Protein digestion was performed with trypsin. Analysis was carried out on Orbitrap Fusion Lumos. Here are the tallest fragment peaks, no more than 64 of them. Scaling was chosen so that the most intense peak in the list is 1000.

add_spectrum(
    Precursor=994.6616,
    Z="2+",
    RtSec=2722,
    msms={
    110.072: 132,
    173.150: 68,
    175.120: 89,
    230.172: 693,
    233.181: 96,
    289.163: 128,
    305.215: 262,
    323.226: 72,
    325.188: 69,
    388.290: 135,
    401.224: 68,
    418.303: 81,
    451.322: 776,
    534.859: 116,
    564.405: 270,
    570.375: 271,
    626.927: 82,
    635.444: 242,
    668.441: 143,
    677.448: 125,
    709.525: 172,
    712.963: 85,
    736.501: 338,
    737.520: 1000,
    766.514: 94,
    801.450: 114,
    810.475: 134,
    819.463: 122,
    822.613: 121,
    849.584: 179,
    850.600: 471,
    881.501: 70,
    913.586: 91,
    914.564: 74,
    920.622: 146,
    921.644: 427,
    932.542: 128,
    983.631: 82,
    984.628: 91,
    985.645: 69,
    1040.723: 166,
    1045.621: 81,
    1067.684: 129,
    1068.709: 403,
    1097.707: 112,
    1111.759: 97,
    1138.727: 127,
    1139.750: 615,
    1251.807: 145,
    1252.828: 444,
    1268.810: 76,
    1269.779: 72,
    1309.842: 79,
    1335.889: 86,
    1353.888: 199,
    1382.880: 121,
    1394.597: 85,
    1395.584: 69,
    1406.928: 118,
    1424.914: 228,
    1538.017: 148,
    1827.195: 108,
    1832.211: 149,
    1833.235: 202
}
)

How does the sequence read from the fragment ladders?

With a charge of 2+, the precursor at m/z 994.6616 amounts to 1987.309 Da as a neutral molecule.

From a start of water plus a proton (19.018), the y ions read from the C-terminal end:
y1 451.322: +432.304 = K(+304.21)
y2 564.405: +113.083 = L/I
y3 635.444: +71.039 = A
y4 736.501: +101.057 = T
y5 849.584: +113.083 = L/I
y6 920.622: +71.038 = A
y7 1067.684: +147.062 = F
y8 1138.727: +71.043 = A
y9 1251.807: +113.080 = L/I
From the last y ion to the intact peptide (MH+): 736.51 = K(+304.21) with the terminal +304.21

b series (read from the N-terminus; start 1.007, a proton):
b1 737.520: +736.513 = K(+304.21) with the terminal +304.21
b2 850.600: +113.080 = L/I
b3 921.644: +71.044 = A
b4 1068.709: +147.065 = F
b5 1139.750: +71.041 = A
b6 1252.828: +113.078 = L/I
b7 1353.888: +101.060 = T
b8 1424.914: +71.026 = A
b9 1538.017: +113.103 = L/I
From the last b ion to the whole peptide (MH+ - H2O): 432.29 = K(+304.21)

Match = (+304.21)-K(+304.21)IAFAITAIK(+304.21), mass (calc.) = 1987.302 Da. Caveat: nothing in these steps tells L from I.

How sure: firm, 99%
Annotated peaks:
305.215  whole tag
451.322  y1
564.405  y2
570.375  b5 2+
626.927  b6 2+
635.444  y3
668.441  b7-H2O 2+
677.448  b7 2+
709.525  a1
712.963  b8 2+
736.501  y4
737.520  b1
822.613  a2
849.584  y5
850.600  b2
920.622  y6
921.644  b3
985.645  prec-H2O 2+
1040.723  a4
1067.684  y7
1068.709  b4
1111.759  a5
1138.727  y8
1139.750  b5
1251.807  y9
1252.828  b6
1335.889  b7-H2O
1353.888  b7
1406.928  b8-H2O
1424.914  b8
1538.017  b9